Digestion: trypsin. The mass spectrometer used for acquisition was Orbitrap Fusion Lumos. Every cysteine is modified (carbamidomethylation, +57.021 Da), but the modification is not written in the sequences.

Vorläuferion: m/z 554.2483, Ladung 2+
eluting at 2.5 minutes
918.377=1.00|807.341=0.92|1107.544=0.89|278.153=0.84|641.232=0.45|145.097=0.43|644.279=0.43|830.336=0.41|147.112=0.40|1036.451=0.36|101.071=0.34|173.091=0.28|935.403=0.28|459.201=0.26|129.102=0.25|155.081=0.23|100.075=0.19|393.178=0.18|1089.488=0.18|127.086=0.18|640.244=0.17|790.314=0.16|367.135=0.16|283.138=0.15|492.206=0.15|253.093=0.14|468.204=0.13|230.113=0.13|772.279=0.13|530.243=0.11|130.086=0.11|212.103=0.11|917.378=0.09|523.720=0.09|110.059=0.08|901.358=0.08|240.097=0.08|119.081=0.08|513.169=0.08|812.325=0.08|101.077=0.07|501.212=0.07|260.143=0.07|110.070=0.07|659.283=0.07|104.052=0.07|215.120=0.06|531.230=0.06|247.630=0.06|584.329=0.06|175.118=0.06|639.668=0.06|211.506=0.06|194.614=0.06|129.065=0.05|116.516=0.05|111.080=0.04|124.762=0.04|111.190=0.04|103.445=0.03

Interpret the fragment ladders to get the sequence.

Precursor at m/z 554.2483 and 2+, hence neutral mass 1106.482 Da.

y series | from C-terminus | start H2O + H+ (19.018):
y1 147.112: +128.094 = K
y2 278.153: +131.041 = M
y3 393.178: +115.025 = D
y4 530.243: +137.065 = H
y5 644.279: +114.036 = N
y6 807.341: +163.062 = Y
y7 935.403: +128.062 = Q
y8 1036.451: +101.048 = T
Remainder from the last y ion to MH+: 71.04 = A

b series (read from the N-terminus; start 1.007, a proton):
b2 173.091: +172.084 = possibly A + T
b ion 830.336: +657.245 = an unread stretch
Mass difference, last b ion to MH+ minus H2O: 259.14 = possibly K + M

The matched peptide is ATQYNHDMK, calculated mass 1106.481 Da.

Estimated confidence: secure
Assigned peaks: y1 +K = 147.112; y2 +M = 278.153; y3 +D = 393.178; y4 +H = 530.243; y5 +N = 644.279; y6 +Y = 807.341; y7 +Q = 935.403; y7^2 = 468.204; y8 +T = 1036.451; b2 +AT = 173.091; b7 = 830.336; y1-18 = 129.102; y1-17 = 130.086; y2-18 = 260.143; y6-17 = 790.314; y7-17 = 918.377; y7-18^2 = 459.201; b2-18 = 155.081; b3-18 = 283.138; b7-18 = 812.325; a2 = 145.097; internal TQ-18 = 212.103; internal TQ = 230.113; internal HD = 253.093; internal NHD = 367.135; imm Q = 101.071; imm M = 104.052; imm H = 110.070